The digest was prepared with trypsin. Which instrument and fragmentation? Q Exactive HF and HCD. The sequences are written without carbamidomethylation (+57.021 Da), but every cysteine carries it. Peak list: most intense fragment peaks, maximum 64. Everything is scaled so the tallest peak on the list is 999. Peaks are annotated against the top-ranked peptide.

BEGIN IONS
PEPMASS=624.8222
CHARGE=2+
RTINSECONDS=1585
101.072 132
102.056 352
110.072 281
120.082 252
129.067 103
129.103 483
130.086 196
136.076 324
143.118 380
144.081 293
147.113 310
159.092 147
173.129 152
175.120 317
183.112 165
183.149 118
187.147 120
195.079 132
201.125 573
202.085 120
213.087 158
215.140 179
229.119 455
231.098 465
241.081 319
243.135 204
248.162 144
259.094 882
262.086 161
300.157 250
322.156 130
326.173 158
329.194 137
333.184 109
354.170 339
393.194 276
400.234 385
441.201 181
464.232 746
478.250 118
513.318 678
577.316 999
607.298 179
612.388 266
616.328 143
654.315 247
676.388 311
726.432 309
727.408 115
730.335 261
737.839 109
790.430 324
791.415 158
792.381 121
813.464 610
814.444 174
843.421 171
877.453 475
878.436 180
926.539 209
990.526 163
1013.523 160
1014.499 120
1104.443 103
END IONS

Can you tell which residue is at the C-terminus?
R = arginine.

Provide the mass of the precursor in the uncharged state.
The m/z less the proton mass (1.00728), all multiplied by 2, is 1247.630 Da.

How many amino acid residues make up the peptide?
The peptide is 11 residues long.

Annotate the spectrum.
175.12 [y1], 322.16 [y2], 393.19 [y3], 464.23 [y4], 577.32 [y5], 676.39 [y6], 790.43 [y7], 877.45 [y8], 259.09 [b2], 329.19 [y3-CH4SO], 400.23 [y4-CH4SO], 513.32 [y5-CH4SO], 612.39 [y6-CH4SO], 726.43 [y7-CH4SO], 813.46 [y8-CH4SO], 241.08 [b2-H2O], 354.17 [b3-H2O], 441.20 [b4-H2O], 654.32 [b6-H2O], 102.06 [a1], 231.10 [a2]

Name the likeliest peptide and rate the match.
  EELSNVLAAM(ox)R - secure, 99%